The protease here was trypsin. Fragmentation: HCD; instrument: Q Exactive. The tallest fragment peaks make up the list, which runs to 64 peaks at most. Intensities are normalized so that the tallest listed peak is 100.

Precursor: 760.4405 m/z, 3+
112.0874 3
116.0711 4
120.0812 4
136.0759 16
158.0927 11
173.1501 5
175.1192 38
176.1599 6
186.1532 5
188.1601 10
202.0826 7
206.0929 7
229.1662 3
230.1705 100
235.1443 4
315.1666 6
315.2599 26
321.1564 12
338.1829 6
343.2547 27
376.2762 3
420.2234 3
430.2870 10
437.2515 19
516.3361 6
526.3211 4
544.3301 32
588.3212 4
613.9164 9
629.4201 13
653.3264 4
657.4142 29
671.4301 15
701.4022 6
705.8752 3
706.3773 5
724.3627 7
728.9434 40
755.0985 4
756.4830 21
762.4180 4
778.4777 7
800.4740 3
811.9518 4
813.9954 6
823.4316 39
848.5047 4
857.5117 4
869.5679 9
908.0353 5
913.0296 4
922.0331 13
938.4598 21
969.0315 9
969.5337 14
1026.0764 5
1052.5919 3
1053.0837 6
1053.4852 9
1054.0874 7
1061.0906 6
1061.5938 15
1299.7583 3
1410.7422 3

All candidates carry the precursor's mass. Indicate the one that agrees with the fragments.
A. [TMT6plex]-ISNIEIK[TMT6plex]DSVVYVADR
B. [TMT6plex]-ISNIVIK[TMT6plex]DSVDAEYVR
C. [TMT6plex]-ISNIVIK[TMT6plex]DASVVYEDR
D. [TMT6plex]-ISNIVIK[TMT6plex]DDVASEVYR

The answer is D. A count of matched b and y ions gives 8 for A, 20 for B, 17 for C and 26 for D.

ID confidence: 99%
Annotation: 175.1192 (y1), 338.1829 (y2), 437.2515 (y3), 653.3264 (y5), 724.3627 (y6), 823.4316 (y7), 938.4598 (y8), 1053.4852 (y9), 1410.7422 (y10), 705.8752 (y10++), 762.4180 (y11++), 811.9518 (y12++), 969.0315 (y15++), 343.2547 (b1), 430.2870 (b2), 544.3301 (b3), 657.4142 (b4), 756.4830 (b5), 869.5679 (b6), 613.9164 (b7++), 671.4301 (b8++), 728.9434 (b9++), 778.4777 (b10++), 813.9954 (b11++), 857.5117 (b12++), 922.0331 (b13++), 158.0927 (y1-NH3), 321.1564 (y2-NH3), 420.2234 (y3-NH3), 526.3211 (b3-H2O), 848.5047 (b12-H2O++), 913.0296 (b13-H2O++), 315.2599 (a1), 516.3361 (a3), 629.4201 (a4), 202.0826 (internal SN), 315.1666 (internal SNI), 588.3212 (internal K[TMT6plex]DD), 701.4022 (internal IK[TMT6plex]DD), 112.0874 (imm. R-NH3), 136.0759 (imm. Y), 230.1705 (cleaved tag), 706.3773 (y10++ M+1), 969.5337 (y15++ M+1)